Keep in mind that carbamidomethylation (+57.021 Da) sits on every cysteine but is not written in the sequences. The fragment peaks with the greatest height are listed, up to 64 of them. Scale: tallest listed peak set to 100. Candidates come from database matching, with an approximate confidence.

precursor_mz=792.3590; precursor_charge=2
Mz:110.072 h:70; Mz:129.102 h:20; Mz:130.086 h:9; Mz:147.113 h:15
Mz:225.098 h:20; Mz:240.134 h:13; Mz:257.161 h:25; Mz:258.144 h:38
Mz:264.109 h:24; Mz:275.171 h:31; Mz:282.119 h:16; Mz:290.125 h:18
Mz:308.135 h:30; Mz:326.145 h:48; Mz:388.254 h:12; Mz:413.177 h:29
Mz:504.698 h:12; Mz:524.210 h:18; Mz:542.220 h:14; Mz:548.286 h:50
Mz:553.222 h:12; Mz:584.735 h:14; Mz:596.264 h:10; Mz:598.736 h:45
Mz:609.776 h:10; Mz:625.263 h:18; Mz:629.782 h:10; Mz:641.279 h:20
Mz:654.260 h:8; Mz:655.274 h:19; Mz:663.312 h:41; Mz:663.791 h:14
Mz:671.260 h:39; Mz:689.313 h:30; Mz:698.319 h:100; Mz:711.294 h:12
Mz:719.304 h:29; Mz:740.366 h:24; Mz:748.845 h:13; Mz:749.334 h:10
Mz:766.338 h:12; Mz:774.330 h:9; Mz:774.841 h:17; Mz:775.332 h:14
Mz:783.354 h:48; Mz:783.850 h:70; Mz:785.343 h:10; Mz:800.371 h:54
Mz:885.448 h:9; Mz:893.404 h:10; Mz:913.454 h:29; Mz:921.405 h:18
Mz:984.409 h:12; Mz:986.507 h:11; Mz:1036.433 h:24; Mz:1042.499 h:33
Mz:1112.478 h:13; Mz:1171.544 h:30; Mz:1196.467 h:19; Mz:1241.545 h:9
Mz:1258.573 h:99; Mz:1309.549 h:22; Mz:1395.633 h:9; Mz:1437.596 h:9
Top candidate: STHSEELHDCIQK
Confidence: 99%
Calculated monoisotopic mass: 1582.7046 Da | Mass error: -0.7 ppm | Intensity explained: 78% | Bond coverage: 12 of 12 | From protein: Glutamate--cysteine ligase regulatory subunit (GCLM, P48507) | Precursor neutral mass: 1582.703 Da | Order not fixed by the main ion series: none
Marked peaks: H immonium 110.07; y1-H2O 129.10; y1-NH3 130.09; y1 147.11; int HS 225.10; y2-H2O 257.16; y2-NH3 258.14; y2 275.17; b3-H2O 308.14; b3 326.15; y3 388.25; b4 413.18; b5-H2O 524.21; b5 542.22; y4 548.29; b10++ 598.74; y10++ 629.78; b11++ 655.27; y5 663.31; b6 671.26; y11-H2O++ 689.31; y11++ 698.32; b12++ 719.30; y12++ 748.85; b7-H2O 766.34; parent-H2O++ 783.35; parent-NH3++ 783.85; y6 800.37; y7 913.45; b8 921.41; b9 1036.43; y8 1042.50; y9 1171.54; b10 1196.47; y10-NH3 1241.55; y10 1258.57; b11 1309.55; y11 1395.63; b12 1437.60

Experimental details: Material from Homo sapiens was analysed. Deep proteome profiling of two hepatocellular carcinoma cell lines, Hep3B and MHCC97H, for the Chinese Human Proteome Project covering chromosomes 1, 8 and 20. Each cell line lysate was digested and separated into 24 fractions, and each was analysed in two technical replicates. Fragmentation = HCD.